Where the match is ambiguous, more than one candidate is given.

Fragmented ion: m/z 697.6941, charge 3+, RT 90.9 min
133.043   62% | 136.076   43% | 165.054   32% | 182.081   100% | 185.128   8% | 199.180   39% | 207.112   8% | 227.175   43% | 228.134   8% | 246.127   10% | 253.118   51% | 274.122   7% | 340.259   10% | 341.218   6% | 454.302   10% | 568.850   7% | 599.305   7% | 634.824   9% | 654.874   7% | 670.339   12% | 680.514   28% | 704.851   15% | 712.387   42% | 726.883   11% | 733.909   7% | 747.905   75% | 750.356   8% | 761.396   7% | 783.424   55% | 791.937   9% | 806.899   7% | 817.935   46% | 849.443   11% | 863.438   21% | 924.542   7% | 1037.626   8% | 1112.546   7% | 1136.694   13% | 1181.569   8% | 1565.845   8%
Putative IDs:
- IILNPHVHLVGDDAAC(cam)IAY (confidence 99%)
Chemical formula: C94H147N25O27S; Theoretical neutral mass: 2090.0619 Da; Precursor error: -0.7 ppm; Matched intensity: 73%; From protein: Calcium/calmodulin-dependent protein kinase type II subunit delta (CAMK2D, Q13557); Position in protein: 413-431; Species: Homo sapiens
Ions assigned: 133.043 -> imm C(cam); 136.076 -> imm Y; 182.081 -> y(1); 185.128 -> internal IA; 199.180 -> a(2); 227.175 -> b(2); 228.134 -> internal LN; 246.127 -> internal C(cam)I-CO; 253.118 -> y(2); 274.122 -> internal C(cam)I; 340.259 -> b(3); 341.218 -> internal ILN; 454.302 -> b(4); 568.850 -> b(10)++; 654.874 -> b(12)++; 712.387 -> b(13)++; 747.905 -> b(14)++; 783.424 -> b(15)++; 863.438 -> b(16)++; 924.542 -> b(8); 1037.626 -> b(9); 1136.694 -> b(10); 1565.845 -> b(15)

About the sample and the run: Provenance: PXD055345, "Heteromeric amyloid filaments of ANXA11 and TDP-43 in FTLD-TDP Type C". The sample material stems from Homo sapiens. Sample details: material: prefrontal cortex, sarkosyl-insoluble filament extract; clinical group: FTLD-TDP type C; extract: sarkosyl-insoluble, chymotrypsin digest; fraction: 1. Protease for the digest: chymotrypsin. The instrument was Q Exactive Plus, and the fragmentation method was HCD.